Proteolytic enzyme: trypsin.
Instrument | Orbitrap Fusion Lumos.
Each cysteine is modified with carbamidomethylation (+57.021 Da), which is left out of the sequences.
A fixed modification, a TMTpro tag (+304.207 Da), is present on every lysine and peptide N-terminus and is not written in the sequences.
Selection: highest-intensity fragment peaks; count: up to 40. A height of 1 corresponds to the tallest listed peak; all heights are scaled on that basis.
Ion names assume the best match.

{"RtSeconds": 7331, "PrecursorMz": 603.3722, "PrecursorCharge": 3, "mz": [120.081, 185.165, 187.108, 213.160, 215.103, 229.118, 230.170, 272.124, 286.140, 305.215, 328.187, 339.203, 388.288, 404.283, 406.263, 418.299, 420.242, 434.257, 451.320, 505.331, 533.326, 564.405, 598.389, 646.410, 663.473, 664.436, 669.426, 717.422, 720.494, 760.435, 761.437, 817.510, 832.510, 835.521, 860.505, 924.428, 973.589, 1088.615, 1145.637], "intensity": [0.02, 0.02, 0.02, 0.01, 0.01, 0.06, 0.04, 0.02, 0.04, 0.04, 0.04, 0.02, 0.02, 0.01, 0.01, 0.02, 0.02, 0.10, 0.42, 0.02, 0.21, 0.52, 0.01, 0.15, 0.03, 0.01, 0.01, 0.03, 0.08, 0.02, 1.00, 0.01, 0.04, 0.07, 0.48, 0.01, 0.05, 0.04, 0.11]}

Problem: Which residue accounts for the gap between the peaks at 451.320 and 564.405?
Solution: That is a gap of 113.085, so it matches leucine or isoleucine (L/I) (residue mass 113.084).

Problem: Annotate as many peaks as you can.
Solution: 185.165 VL-CO internal | 187.108 DV-CO internal | 213.160 VL internal | 215.103 DV internal | 229.118 LD internal | 272.124 DGV internal | 286.140 LDG internal | 305.215 cleaved tag | 328.187 VLD internal | 406.263 a1 | 434.257 b1 | 451.320 y1 | 505.331 a2 | 533.326 b2 | 564.405 y2 | 646.410 b3 | 663.473 y3 | 720.494 y4 | 761.437 b4 | 817.510 y5-H2O | 832.510 a5 | 835.521 y5 | 860.505 b5 | 973.589 b6 | 1088.615 b7 | 1145.637 b8

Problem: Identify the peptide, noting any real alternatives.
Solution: EVLDVLDGVLK
Estimated confidence: near certain, 99%

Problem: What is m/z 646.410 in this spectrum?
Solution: Peak m/z 646.410 -> b3: the first 3 residues (EVL), charge 1+.